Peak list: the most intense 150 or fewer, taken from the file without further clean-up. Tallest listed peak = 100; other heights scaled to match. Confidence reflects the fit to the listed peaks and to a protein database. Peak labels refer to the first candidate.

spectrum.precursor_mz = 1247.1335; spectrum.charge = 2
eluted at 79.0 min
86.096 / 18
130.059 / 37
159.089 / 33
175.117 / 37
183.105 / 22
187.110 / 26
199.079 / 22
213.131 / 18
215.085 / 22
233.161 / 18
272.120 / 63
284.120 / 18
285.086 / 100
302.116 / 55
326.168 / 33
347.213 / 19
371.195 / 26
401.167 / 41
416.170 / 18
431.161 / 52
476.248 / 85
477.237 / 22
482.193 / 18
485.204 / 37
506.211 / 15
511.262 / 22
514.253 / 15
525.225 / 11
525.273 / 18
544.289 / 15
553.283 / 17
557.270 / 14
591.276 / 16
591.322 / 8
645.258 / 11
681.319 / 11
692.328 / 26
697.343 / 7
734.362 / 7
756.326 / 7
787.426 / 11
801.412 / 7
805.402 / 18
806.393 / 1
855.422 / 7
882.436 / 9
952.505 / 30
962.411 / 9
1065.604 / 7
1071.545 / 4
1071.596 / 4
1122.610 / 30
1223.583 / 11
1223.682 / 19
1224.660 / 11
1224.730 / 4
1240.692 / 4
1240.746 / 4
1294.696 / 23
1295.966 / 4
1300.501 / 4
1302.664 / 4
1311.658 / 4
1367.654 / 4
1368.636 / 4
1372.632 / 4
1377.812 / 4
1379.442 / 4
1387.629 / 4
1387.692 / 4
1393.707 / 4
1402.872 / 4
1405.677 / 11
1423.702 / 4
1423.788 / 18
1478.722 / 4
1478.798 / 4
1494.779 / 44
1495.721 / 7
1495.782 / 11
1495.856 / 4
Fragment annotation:
| m/z | ion |
|---|---|
| 175.117 | y1 |
| 347.213 | y3 |
| 476.248 | y4 |
| 591.276 | y5 |
| 692.328 | y6 |
| 805.402 | y7 |
| 952.505 | y8 |
| 1065.604 | y9 |
| 1122.610 | y10 |
| 1223.583 | y11 |
| 1294.696 | y12 |
| 1423.702 | y13 |
| 1494.779 | y14 |
| 302.116 | b2 |
| 431.161 | b3 |
| 787.426 | y7-H2O |
| 1405.677 | y13-H2O |
| 882.436 | b8-H2O |
| 159.089 | a1 |
| 371.195 | int. VGVD |
| 401.167 | int. DEVG |
| 477.237 | int. FLTD |
| 86.096 | immonium L/I |
| 806.393 | y7 M+1 |
| 1495.782 | y14 M+1 |
Top hit: WDEVGVDVVAEATGIFLTDETAR
ID confidence: 75%
Could also be: WDEVGVDVVAEATGLFLTDETAR, probability 25%
Neutral mass: 2492.252 Da

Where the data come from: The digestion used trypsin.